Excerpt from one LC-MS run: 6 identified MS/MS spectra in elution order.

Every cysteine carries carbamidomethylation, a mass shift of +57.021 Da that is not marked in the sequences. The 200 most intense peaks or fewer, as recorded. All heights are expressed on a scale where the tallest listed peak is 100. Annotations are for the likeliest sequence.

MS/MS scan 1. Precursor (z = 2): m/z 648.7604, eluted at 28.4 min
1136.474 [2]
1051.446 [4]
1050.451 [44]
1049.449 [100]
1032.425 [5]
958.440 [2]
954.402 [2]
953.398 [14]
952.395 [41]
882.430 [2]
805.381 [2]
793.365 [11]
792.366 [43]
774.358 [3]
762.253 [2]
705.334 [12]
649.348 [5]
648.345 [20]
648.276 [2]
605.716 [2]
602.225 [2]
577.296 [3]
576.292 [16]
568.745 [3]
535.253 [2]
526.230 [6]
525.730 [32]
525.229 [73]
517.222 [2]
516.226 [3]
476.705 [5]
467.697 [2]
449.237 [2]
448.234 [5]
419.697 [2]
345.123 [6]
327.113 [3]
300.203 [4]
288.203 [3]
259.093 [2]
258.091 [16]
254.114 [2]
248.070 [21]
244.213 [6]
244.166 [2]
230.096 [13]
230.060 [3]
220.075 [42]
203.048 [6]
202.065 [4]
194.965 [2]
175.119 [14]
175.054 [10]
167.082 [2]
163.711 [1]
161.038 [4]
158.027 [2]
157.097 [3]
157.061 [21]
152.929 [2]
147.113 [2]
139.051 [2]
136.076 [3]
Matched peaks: y1 +R = 175.119 | y2 +L = 288.203 | y3 +C = 448.234 | y4 +Q = 576.292 | y5 +E = 705.334 | y6 +S = 792.366 | y7 +C = 952.395 | y7^2 = 476.705 | y8 +P = 1049.449 | y8^2 = 525.229 | y9 +S = 1136.474 | y9^2 = 568.745 | b2 +CS = 248.070 | b3 +P = 345.123 | y6-18 = 774.358 | y7-18^2 = 467.697 | y8-17 = 1032.425 | y8-18^2 = 516.226 | b2-18 = 230.060 | b3-18 = 327.113 | a2 = 220.075 | internal-PC-28 = 230.096 | internal-PC = 258.091 | internal-PCSEQ = 602.225 | internal-PCSEQC = 762.253 | internal-PC 13C = 259.093 | y3 13C = 449.237 | y8^2 13C = 525.730 | y8^2 13C2 = 526.230 | y4 13C = 577.296 | y6 13C = 793.365 | y7 13C = 953.398 | y7 13C2 = 954.402 | y8 13C = 1050.451 | y8 13C2 = 1051.446
First choice: CSPCSEQCLR
Reliability: 99%
Formula: C48H81N17O19S3
Mass error: +0.4 ppm
From protein: Receptor protein kinase, putative (EHI_037140, C4M7N9)
Protein positions: 216-225

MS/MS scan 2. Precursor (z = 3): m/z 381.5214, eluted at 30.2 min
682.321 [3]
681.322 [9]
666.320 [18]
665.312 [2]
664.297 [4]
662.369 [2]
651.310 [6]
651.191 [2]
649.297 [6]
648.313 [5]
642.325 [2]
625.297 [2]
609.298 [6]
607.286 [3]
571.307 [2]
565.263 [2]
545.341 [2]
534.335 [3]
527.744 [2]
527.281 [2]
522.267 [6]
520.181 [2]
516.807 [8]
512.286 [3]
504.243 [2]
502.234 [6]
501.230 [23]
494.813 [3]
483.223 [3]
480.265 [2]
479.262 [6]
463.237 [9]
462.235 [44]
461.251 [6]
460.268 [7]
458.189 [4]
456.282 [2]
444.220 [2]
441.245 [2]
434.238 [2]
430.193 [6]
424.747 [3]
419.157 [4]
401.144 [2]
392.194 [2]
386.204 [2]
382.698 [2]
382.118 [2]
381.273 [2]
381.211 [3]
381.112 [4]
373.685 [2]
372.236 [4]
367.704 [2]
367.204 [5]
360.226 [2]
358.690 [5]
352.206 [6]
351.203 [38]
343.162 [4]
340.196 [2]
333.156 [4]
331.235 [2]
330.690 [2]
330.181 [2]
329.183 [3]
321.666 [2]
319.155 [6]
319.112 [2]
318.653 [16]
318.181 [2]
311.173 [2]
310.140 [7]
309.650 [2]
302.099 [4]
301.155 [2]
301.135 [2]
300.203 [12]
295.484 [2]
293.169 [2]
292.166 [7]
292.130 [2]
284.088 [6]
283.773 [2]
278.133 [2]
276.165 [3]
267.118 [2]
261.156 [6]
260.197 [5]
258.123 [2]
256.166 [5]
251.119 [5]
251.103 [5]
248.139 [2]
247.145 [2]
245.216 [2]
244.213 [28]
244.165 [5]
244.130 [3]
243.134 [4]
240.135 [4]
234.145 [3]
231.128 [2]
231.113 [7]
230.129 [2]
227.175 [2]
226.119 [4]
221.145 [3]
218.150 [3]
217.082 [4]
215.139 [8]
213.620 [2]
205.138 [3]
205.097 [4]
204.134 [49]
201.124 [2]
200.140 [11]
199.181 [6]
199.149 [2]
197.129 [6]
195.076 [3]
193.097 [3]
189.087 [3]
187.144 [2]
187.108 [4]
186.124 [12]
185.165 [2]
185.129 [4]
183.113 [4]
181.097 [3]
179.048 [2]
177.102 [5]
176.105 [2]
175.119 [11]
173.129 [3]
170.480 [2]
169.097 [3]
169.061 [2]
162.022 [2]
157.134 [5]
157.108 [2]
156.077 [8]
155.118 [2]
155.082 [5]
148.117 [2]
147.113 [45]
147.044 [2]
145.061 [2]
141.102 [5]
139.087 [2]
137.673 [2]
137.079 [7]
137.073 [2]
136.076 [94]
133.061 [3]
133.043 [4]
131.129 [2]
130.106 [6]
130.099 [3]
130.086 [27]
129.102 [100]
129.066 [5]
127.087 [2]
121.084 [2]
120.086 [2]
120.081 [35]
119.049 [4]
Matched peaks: y1 +K = 147.113 | y2 +G = 204.134 | y3 +F = 351.203 | y3^2 = 176.105 | y4 +Q = 479.262 | y4^2 = 240.135 | y5 +Y = 642.325 | y5^2 = 321.666 | b2 +AK = 200.140 | b3 +E = 329.183 | b4 +G = 386.204 | b5 +D = 501.230 | b5^2 = 251.119 | b6 +Y = 664.297 | y1-18 = 129.102 | y1-17 = 130.086 | y2-18 = 186.124 | y2-17 = 187.108 | y4-18 = 461.251 | y4-17 = 462.235 | y5-17 = 625.297 | y9-17^2 = 527.744 | b2-17 = 183.113 | b3-18 = 311.173 | b5-18 = 483.223 | internal-FG-28 = 177.102 | internal-FG = 205.097 | internal-EGD-18 = 284.088 | internal-YQ = 292.130 | internal-EGD = 302.099 | internal-QFG = 333.156 | internal-KEGD = 430.193 | F immonium = 120.081 | Y immonium = 136.076 | F immonium 13C = 121.084 | y1-18 13C = 130.106 | Y immonium 13C = 137.079 | y1 13C = 148.117 | y2 13C = 205.138 | y3 13C = 352.206 | y4-17 13C = 463.237 | y4 13C = 480.265 | b5 13C = 502.234
First choice: AKEGDYQFGK
Reliability: 99%
Formula: C51H75N13O17
Mass error: +1.7 ppm
From protein: Myosin heavy chain (EHI_110180, C4LU72)
Protein positions: 777-786

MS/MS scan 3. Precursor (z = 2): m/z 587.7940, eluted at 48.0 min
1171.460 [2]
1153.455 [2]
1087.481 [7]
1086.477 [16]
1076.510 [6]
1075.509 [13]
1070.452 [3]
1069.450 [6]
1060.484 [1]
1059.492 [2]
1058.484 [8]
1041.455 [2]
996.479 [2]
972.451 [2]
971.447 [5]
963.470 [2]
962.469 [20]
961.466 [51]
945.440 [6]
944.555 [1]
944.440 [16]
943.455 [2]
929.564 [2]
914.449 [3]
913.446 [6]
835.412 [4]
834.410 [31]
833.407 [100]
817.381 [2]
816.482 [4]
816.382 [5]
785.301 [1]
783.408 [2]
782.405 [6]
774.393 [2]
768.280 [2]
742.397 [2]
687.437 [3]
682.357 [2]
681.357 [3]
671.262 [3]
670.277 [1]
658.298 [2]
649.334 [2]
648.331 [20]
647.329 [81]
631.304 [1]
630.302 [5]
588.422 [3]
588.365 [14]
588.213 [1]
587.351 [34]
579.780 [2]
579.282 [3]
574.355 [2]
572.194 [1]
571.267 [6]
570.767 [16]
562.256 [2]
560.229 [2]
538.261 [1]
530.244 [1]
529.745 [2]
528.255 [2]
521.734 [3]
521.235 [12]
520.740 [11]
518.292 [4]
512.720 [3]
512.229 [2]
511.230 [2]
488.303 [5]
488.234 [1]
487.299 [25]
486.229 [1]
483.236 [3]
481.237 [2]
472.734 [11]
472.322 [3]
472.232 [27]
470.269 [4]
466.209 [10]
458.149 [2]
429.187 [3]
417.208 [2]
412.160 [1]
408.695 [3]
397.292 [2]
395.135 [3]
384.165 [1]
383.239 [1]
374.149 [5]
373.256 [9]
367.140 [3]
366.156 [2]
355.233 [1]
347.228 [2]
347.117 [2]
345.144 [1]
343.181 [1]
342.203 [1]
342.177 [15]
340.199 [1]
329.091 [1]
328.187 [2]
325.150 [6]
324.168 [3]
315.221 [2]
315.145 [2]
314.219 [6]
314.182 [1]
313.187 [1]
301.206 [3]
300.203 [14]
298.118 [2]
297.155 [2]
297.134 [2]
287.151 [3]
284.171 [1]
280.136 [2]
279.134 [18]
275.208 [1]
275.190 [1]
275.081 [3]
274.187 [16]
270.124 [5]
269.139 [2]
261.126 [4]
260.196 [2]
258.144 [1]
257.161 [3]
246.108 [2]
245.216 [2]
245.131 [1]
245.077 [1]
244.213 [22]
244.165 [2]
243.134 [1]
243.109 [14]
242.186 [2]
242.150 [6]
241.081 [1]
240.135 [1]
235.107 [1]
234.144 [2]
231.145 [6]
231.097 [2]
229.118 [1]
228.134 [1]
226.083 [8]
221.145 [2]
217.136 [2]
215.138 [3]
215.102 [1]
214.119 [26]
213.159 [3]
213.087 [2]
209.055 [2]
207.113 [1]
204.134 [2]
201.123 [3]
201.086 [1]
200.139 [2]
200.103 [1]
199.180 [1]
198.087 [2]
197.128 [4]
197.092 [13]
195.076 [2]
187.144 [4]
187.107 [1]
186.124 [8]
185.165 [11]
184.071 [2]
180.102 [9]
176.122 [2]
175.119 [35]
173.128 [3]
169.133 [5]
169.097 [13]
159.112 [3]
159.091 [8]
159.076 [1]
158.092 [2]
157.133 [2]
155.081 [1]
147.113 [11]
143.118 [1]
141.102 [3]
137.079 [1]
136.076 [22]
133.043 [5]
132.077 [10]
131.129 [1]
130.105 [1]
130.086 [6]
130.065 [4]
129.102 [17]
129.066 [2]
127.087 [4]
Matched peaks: y1 +R = 175.119 | y2 +V = 274.187 | y3 +V = 373.256 | y4 +N = 487.299 | y5 +C = 647.329 | y5^2 = 324.168 | y6 +W = 833.407 | y6^2 = 417.208 | y7 +Q = 961.466 | y7^2 = 481.237 | y8 +N = 1075.509 | y8^2 = 538.261 | b2 +VN = 214.119 | b3 +Q = 342.177 | b4 +W = 528.255 | y1-17 = 158.092 | y2-17 = 257.161 | y4-17 = 470.269 | y5-17 = 630.302 | y6-17 = 816.382 | y6-17^2 = 408.695 | y7-17 = 944.440 | y8-17 = 1058.484 | y8-17^2 = 529.745 | b2-17 = 197.092 | b3-17 = 325.150 | b4-17 = 511.230 | b5-18 = 670.277 | b5-17 = 671.262 | b6-17 = 785.301 | a2 = 186.124 | a3 = 314.182 | precursor-17^2 = 579.282 | internal-NQ = 243.109 | internal-CN = 275.081 | internal-QW-28 = 287.151 | internal-NVV = 313.187 | internal-QW = 315.145 | internal-WC = 347.117 | internal-CNV = 374.149 | internal-NQW = 429.187 | internal-WCNV = 560.229 | C(cam) immonium = 133.043 | W immonium = 159.091 | y1 13C = 176.122 | y2 13C = 275.190 | b3 13C = 343.181 | y4 13C = 488.303 | y8-17^2 13C = 530.244 | precursor-17^2 13C = 579.780 | y5-17 13C = 631.304 | y5 13C = 648.331 | y5 13C2 = 649.334 | y6-17 13C = 817.381 | y6 13C = 834.410 | y6 13C2 = 835.412 | y7-17 13C = 945.440 | y7 13C = 962.469 | y7 13C2 = 963.470 | y8-17 13C = 1059.492 | y8 13C = 1076.510
First choice: VNQWCNVVR
Reliability: 99%
Formula: C50H79N17O14S
Mass error: +1.8 ppm
From protein: Proline--tRNA ligase (EHI_040400, C4M2G9)
Protein positions: 167-175

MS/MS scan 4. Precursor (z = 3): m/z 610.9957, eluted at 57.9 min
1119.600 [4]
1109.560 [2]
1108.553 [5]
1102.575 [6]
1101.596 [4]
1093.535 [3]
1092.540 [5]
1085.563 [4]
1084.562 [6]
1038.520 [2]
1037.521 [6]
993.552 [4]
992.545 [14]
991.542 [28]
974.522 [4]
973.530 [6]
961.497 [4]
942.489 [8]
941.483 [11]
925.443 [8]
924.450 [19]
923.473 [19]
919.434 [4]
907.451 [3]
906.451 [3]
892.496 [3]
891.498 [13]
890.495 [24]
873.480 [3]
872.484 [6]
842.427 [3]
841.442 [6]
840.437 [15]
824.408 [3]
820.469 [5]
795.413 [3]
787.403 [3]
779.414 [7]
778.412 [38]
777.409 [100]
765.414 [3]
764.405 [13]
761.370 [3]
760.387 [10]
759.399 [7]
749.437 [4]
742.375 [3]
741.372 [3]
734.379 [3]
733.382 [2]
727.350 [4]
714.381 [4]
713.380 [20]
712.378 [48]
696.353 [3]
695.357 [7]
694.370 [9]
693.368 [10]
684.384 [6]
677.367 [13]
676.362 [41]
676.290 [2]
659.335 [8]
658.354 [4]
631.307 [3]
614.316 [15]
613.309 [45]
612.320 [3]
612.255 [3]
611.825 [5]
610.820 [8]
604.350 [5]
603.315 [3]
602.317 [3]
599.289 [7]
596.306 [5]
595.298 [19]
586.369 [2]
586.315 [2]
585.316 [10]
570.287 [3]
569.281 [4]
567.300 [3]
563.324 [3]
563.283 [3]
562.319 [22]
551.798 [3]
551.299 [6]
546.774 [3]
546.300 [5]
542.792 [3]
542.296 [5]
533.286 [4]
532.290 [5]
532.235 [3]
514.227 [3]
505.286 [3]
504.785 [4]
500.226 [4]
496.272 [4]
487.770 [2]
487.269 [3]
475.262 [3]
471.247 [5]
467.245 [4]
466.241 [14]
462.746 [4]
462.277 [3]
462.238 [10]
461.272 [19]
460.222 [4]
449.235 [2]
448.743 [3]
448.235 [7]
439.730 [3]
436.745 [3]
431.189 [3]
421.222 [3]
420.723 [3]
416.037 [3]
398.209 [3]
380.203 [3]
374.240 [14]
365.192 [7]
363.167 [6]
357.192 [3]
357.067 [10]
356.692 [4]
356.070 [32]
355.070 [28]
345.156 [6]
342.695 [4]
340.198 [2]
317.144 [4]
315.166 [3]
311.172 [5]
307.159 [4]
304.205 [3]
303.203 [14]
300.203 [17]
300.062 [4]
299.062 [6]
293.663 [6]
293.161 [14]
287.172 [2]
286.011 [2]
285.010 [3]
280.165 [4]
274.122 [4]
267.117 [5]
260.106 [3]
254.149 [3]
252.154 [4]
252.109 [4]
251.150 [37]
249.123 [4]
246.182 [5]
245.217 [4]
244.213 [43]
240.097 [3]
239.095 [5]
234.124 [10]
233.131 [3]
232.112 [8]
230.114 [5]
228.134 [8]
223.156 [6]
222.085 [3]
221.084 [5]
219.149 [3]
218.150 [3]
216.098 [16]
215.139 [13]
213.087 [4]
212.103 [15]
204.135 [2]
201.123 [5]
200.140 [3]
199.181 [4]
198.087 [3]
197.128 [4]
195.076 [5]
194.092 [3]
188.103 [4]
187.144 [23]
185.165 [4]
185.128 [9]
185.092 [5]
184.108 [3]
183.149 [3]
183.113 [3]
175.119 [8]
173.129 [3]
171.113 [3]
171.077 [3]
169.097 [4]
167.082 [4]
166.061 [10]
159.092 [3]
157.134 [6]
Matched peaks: y2 +VK = 246.182 | y3 +G = 303.203 | y4 +A = 374.240 | y5 +S = 461.272 | y6 +T = 562.319 | y7 +N = 676.362 | y8 +T = 777.409 | y9 +L = 890.495 | y10 +T = 991.542 | y10^2 = 496.272 | y11 +Q = 1119.600 | b2 +LH = 251.150 | b3 +N = 365.192 | b4 +T = 466.241 | b5 +F = 613.309 | b5^2 = 307.159 | b6 +V = 712.378 | b6^2 = 356.692 | b7 +Q = 840.437 | b7^2 = 420.723 | b8 +T = 941.483 | b8^2 = 471.247 | y7-18 = 658.354 | y7-17 = 659.335 | y8-18 = 759.399 | y8-17 = 760.387 | y8-18^2 = 380.203 | y9-18 = 872.484 | y9-18^2 = 436.745 | y10-18 = 973.530 | y10-18^2 = 487.269 | y11-18 = 1101.596 | y11-17 = 1102.575 | y11-18^2 = 551.299 | b4-18 = 448.235 | b5-18 = 595.298 | b6-17 = 695.357 | b8-18 = 923.473 | b8-17 = 924.450 | b8-18^2 = 462.238 | a2 = 223.156 | a5 = 585.316 | a6 = 684.384 | internal-TL-28 = 187.144 | internal-NT-28 = 188.103 | internal-TL-18 = 197.128 | internal-NT-18 = 198.087 | internal-VQ-28 = 200.140 | internal-QT-18 = 212.103 | internal-TL = 215.139 | internal-NT = 216.098 | internal-VQ = 228.134 | internal-QT = 230.114 | internal-TF = 249.123 | internal-HN = 252.109 | internal-SAGV = 315.166 | internal-TNT = 317.144 | internal-NTF-18 = 345.156 | internal-NTF = 363.167 | internal-HNTF = 500.226 | b2 13C = 252.154 | y3 13C = 304.205 | b6^2 13C = 357.192 | b7^2 13C = 421.222 | b4-18 13C = 449.235 | y5 13C = 462.277 | b4 13C = 467.245 | y10-18^2 13C = 487.770 | y11-18^2 13C = 551.798 | y6 13C = 563.324 | a5 13C = 586.315 | b5-18 13C = 596.306 | b5 13C = 614.316 | y7 13C = 677.367 | b6 13C = 713.380 | b6 13C2 = 714.381 | y8 13C = 778.412 | y8 13C2 = 779.414 | b7 13C = 841.442 | y9-18 13C = 873.480 | y9 13C = 891.498 | y9 13C2 = 892.496 | b8 13C = 942.489 | y10 13C = 992.545 | y10 13C2 = 993.552
First choice: LHNTFVQTLTNTSAGVK
Reliability: 99%
Formula: C80H131N23O26
Mass error: +0.9 ppm
From protein: Uncharacterized protein (EHI_095180, C4M4T0)
Protein positions: 111-127

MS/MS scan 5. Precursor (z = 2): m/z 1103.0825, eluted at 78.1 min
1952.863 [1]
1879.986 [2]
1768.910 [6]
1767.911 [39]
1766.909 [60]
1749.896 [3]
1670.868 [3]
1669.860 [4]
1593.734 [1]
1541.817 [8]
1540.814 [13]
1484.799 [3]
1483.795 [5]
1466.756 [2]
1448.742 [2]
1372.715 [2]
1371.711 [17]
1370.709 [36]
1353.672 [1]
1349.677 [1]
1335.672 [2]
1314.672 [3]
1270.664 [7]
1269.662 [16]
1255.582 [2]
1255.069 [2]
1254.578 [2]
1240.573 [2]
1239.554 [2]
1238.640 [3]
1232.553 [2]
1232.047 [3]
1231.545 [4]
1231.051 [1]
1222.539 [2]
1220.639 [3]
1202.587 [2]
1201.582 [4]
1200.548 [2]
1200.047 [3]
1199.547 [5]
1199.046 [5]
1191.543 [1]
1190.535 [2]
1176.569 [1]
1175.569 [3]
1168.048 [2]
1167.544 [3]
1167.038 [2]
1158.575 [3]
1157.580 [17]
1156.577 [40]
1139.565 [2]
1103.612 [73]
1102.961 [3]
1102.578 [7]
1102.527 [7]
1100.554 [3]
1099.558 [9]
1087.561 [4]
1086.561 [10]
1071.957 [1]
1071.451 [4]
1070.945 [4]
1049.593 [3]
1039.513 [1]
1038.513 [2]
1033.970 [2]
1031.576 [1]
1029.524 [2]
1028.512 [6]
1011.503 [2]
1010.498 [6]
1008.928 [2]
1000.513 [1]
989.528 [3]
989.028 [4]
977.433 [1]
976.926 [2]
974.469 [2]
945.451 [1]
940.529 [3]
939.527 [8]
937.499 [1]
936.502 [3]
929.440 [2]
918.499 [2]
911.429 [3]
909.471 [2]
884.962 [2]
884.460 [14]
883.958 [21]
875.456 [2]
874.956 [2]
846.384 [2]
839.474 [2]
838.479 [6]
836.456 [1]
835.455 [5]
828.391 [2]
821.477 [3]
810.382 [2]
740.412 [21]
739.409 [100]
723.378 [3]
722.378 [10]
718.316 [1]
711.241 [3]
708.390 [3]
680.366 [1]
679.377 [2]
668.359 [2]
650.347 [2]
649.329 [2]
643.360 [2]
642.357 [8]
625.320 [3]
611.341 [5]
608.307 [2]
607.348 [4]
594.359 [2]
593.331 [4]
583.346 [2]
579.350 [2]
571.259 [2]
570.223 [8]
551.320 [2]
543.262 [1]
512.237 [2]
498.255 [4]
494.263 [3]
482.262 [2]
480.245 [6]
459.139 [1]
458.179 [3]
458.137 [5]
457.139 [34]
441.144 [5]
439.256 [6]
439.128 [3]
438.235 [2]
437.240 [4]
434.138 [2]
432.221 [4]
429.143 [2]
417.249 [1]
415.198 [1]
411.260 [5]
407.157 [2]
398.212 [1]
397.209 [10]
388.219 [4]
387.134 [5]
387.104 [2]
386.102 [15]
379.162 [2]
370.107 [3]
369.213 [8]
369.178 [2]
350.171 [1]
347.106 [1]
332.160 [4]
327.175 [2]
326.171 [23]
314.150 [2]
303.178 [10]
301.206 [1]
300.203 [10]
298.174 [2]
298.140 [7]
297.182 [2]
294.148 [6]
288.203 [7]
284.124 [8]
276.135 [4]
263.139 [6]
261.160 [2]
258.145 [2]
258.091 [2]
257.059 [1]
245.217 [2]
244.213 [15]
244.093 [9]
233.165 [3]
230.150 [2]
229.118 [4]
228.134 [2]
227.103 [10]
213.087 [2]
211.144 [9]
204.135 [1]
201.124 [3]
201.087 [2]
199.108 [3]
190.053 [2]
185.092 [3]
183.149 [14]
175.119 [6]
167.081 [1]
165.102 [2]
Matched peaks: y1 +R = 175.119 | y2 +Q = 303.178 | y3 +E = 432.221 | y5 +PL = 642.357 | y6 +P = 739.409 | y7 +V = 838.479 | y8 +T = 939.527 | y9 +C = 1099.558 | y10 +G = 1156.577 | y11 +L = 1269.662 | y12 +T = 1370.709 | y13 +I = 1483.795 | y14 +G = 1540.814 | y15 +E = 1669.860 | y16 +P = 1766.909 | y16^2 = 883.958 | y17 +L = 1879.986 | y18^2 +P = 989.028 | b2 +ID = 229.118 | b3 +P = 326.171 | b4 +L = 439.256 | b7 +PEG = 722.378 | b8 +I = 835.455 | b9 +T = 936.502 | b10 +L = 1049.593 | b14 = 1466.756 | y3-17 = 415.198 | y12-17 = 1353.672 | y16-17 = 1749.896 | y16-18^2 = 874.956 | b9-18 = 918.499 | b10-18 = 1031.576 | b13-18 = 1349.677 | b14-18 = 1448.742 | a2 = 201.124 | a3 = 298.174 | a4 = 411.260 | internal-PL-28 = 183.149 | internal-DP-28 = 185.092 | internal-PE-28 = 199.108 | internal-PL = 211.144 | internal-DP = 213.087 | internal-PE = 227.103 | internal-PEG = 284.124 | internal-LPEG = 397.209 | internal-PLPE = 437.240 | internal-PLPEG = 494.263 | internal-PEGIT = 498.255 | internal-PLPEGI = 607.348 | internal-PEGITL = 611.341 | b3 13C = 327.175 | internal-LPEG 13C = 398.212 | y5 13C = 643.360 | b7 13C = 723.378 | y6 13C = 740.412 | b8 13C = 836.456 | y16-18^2 13C = 875.456 | y16^2 13C = 884.460 | y16^2 13C2 = 884.962 | b9 13C = 937.499 | y8 13C = 940.529 | y18^2 13C = 989.528 | y9 13C = 1100.554 | y10 13C = 1157.580 | y10 13C2 = 1158.575 | y11 13C = 1270.664 | y12 13C = 1371.711 | y12 13C2 = 1372.715 | y13 13C = 1484.799 | y14 13C = 1541.817 | y15 13C = 1670.868 | y16 13C = 1767.911 | y16 13C2 = 1768.910
First choice: IDPLPEGITLGCTVPPLEQR
Reliability: 99%
Formula: C97H161N25O31S
Mass error: -0.3 ppm
From protein: 2-(3-amino-3-carboxypropyl)histidine synthase subunit 1 (EHI_199050, C4LWV1)
Protein positions: 151-170

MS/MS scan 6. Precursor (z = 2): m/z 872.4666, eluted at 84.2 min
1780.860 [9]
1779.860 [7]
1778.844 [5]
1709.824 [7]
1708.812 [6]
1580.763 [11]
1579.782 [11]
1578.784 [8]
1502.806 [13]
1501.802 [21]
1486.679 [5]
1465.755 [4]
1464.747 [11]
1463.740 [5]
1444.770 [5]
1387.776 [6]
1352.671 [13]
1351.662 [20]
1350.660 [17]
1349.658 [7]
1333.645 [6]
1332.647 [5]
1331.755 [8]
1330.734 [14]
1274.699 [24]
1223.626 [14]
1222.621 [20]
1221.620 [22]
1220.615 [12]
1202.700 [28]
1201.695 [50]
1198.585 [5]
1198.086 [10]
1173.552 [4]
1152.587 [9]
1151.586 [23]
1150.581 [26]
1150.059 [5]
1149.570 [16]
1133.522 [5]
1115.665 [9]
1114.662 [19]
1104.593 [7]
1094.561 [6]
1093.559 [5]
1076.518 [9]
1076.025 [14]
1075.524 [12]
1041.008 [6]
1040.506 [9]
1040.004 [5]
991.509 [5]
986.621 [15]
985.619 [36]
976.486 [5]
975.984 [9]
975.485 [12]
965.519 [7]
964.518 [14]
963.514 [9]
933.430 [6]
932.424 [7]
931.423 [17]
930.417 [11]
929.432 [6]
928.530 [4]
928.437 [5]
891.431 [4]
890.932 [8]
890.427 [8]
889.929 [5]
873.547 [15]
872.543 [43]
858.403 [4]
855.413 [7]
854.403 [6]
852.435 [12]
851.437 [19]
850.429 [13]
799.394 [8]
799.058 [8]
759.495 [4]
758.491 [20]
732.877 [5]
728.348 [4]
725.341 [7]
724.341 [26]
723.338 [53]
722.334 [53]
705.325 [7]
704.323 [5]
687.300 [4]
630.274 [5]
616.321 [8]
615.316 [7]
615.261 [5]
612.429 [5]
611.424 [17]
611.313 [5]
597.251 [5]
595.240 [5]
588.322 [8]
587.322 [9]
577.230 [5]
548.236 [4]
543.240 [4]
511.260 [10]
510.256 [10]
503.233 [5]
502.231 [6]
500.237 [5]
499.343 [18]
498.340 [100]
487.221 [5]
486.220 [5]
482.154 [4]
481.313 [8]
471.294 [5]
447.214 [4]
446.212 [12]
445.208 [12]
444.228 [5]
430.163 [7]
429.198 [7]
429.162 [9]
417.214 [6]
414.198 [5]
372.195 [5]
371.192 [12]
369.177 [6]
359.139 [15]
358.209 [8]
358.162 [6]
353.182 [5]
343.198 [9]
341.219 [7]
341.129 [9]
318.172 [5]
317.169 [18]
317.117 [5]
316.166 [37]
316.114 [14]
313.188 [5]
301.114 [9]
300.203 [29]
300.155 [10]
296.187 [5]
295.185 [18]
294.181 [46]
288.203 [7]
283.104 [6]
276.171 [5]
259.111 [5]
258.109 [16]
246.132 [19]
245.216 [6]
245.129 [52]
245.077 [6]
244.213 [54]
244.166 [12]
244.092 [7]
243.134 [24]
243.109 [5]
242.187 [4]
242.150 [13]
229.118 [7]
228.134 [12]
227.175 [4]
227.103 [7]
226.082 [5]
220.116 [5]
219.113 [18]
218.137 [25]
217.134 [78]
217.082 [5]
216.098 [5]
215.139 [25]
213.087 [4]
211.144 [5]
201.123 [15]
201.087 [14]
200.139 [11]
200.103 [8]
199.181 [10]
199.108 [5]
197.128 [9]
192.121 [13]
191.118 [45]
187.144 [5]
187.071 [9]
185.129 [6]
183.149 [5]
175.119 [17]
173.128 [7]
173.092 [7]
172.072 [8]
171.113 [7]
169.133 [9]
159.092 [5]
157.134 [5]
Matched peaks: y1 +R = 175.119 | y2 +L = 288.203 | y4 +PL = 498.340 | y5 +I = 611.424 | y6 +F = 758.491 | y8 +LN = 985.619 | y9 +E = 1114.662 | y10 +S = 1201.695 | y11 +E = 1330.734 | y12 +N = 1444.770 | y13 +G = 1501.802 | b2 +LE = 243.134 | b3 +G = 300.155 | b4 +N = 414.198 | b5 +E = 543.240 | b6 +S = 630.274 | y4-17 = 481.313 | a2 = 215.139 | internal-EGN-18 = 283.104 | internal-EGN = 301.114 | internal-FIPL = 471.294 | y4 13C = 499.343 | y5 13C = 612.429 | y6 13C = 759.495 | y8 13C = 986.621 | y9 13C = 1115.665 | y10 13C = 1202.700 | y13 13C = 1502.806
First choice: LEGNESELNFIPLLR
Reliability: 99%
Formula: C78H126N20O25
Mass error: -0.9 ppm

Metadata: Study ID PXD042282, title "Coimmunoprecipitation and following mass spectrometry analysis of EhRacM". Derived from Entamoeba histolytica HM-1:IMSS. The study asks which proteins bind the Rho small GTPase EhRacM, a negative regulator of macropinocytosis in Entamoeba histolytica. HA-tagged EhRacM and an empty HA vector (mock) were expressed in trophozoites, crosslinked, and immunoprecipitated with anti-HA. Three independent co-IP pairs were analysed by shotgun proteomics. The sample: strain: HM-1:IMSS; material: trophozoites; genotype: empty vector (pEhEx-HA mock); treatment: DSP crosslinking; medium: BIS medium; extract: anti-HA co-immunoprecipitation eluate. Digestion: trypsin. Note that the instrument was Orbitrap Fusion Lumos.